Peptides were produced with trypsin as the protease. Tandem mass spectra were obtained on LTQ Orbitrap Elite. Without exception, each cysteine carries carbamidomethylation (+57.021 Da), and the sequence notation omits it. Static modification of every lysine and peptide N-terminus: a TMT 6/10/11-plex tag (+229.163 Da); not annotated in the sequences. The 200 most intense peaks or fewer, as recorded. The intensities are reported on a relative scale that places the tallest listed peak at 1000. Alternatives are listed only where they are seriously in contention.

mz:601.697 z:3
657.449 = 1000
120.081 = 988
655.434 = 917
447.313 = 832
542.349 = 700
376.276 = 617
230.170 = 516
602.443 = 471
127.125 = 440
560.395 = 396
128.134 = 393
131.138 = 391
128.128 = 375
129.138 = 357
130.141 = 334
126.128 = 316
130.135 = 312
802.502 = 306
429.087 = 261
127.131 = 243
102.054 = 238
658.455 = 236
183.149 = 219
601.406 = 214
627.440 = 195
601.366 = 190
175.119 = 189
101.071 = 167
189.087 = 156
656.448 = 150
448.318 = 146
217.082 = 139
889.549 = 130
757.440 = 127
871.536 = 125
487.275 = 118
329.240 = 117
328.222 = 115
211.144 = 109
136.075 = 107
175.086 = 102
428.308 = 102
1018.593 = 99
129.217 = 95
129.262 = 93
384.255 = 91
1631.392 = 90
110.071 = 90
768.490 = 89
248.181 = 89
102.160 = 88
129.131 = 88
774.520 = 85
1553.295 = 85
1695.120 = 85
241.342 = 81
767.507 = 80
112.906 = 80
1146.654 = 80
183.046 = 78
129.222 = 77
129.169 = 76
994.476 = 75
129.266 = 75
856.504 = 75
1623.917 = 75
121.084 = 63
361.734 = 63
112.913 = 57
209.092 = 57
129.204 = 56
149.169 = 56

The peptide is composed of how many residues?
It contains 12 residues.

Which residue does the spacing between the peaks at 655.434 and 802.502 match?
Measured gap 147.068 versus residue mass 147.068: a match to phenylalanine (F).

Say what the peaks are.
376.276 -> y1; 447.313 -> y2; 560.395 -> y3; 657.449 -> y4; 329.240 -> b1; 428.308 -> b2; 542.349 -> b3; 655.434 -> b4; 802.502 -> b5; 768.490 -> y5-NH3; 627.440 -> a4; 183.149 -> internal PL-CO; 189.087 -> internal SE-CO; 211.144 -> internal PL; 217.082 -> internal SE; 101.071 -> Q immonium; 102.054 -> E immonium; 120.081 -> F immonium; 230.170 -> whole tag; 126.128 -> reporter; 127.125 -> reporter; 127.131 -> reporter; 128.128 -> reporter; 128.134 -> reporter; 129.131 -> reporter; 129.138 -> reporter; 130.135 -> reporter; 130.141 -> reporter; 131.138 -> reporter; 121.084 -> F immonium M+1; 448.318 -> y2 M+1; 658.455 -> y4 M+1

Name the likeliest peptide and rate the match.
#1 VVNLFSEQPLAK, 99%

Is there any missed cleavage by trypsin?
Zero.

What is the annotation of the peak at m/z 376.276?
The peak at m/z 376.276 is y1: the last residue (K), charge 1+.

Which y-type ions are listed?
y1, y2, y3 and y4.

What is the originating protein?
Small ribosomal subunit protein mS33 (Mrps33, Q0ZFS4), residues 46 to 57.